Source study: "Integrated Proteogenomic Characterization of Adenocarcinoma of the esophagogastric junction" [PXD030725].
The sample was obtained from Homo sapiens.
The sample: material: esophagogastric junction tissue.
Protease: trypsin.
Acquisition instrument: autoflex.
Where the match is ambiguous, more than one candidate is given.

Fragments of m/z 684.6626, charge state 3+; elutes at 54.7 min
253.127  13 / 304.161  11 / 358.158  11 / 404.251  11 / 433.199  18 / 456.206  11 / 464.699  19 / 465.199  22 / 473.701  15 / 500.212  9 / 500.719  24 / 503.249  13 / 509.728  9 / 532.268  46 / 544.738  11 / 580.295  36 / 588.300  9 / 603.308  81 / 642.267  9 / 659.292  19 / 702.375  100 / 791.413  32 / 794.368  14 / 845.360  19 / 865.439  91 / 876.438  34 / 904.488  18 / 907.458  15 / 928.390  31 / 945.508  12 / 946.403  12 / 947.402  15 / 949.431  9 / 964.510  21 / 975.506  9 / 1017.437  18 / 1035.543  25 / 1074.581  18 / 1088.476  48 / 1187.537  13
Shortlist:
1) (+26.02)-QGHFYGETAAVYVAVEER [moderate]
Observed mass: 2050.966 Da
Ions assigned: 304.16 [y2] | 358.16 [int. VEE] | 433.20 [y3] | 464.70 [b8-H2O^2] | 465.20 [b8-NH3^2] | 473.70 [b8^2] | 500.21 [b9-H2O^2] | 500.72 [b9-NH3^2] | 532.27 [y4] | 544.74 [b10^2] | 603.31 [y5] | 642.27 [b5-NH3] | 659.29 [b5] | 702.38 [y6] | 845.36 [b7] | 865.44 [y7] | 928.39 [b8-H2O] | 946.40 [b8] | 964.51 [y8] | 1017.44 [b9] | 1035.54 [y9] | 1088.48 [b10] | 1187.54 [b11]